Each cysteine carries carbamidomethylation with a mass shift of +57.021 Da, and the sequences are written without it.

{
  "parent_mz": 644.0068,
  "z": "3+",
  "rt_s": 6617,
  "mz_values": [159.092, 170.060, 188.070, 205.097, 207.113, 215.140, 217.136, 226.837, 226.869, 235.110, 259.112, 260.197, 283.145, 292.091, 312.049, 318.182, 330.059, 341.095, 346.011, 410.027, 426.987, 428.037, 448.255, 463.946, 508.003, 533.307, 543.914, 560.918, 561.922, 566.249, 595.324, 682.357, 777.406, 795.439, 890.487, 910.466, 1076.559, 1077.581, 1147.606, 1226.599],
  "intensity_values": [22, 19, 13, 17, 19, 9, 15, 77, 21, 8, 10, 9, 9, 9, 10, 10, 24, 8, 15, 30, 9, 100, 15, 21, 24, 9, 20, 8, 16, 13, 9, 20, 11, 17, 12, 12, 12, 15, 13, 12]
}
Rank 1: FSIDKLTNTDLSFGPFK
Probability: 0.90
Close rivals: none in contention
PTMs: none
Theoretical neutral mass: 1928.9884 Da
Share of listed intensity explained: 15%
Protein: Nucleoside-specific channel-forming protein Tsx (tsx, P0A928)
Residues: 106-122
Measured neutral mass: 1928.999 Da
Order taken from the database: F1-S2, I3-L6, T7-T9, G14-K17
Peak identities: y4 (448.255), y5 (595.324), y6 (682.357), y7 (795.439), y8 (910.466), y11 (1226.599), b2 (235.110), a2 (207.113)
Probable second peptide in the scan: FGIMLTEMHGTQQDTQAAIAWLQEHHVK, charge 5, m/z 644.92; its peaks: b2 (205.097), b3 (318.182), y7 (890.487), y8 (1076.559), y9 (1147.606)

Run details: The sample was prepared from Escherichia coli. The study asks how the T7 phage kinase (T7K, gene 0.7) counteracts bacterial defences, using phosphoproteomics of E. coli infected with wild-type T7 and kinase mutants, other phages, or carrying defence systems. The design includes uninfected controls, kinase knockout and catalytic-dead T7 mutants, time courses, and three biological replicates per infection state. Sample details: material: cells. Digested with trypsin. Fragmentation = HCD.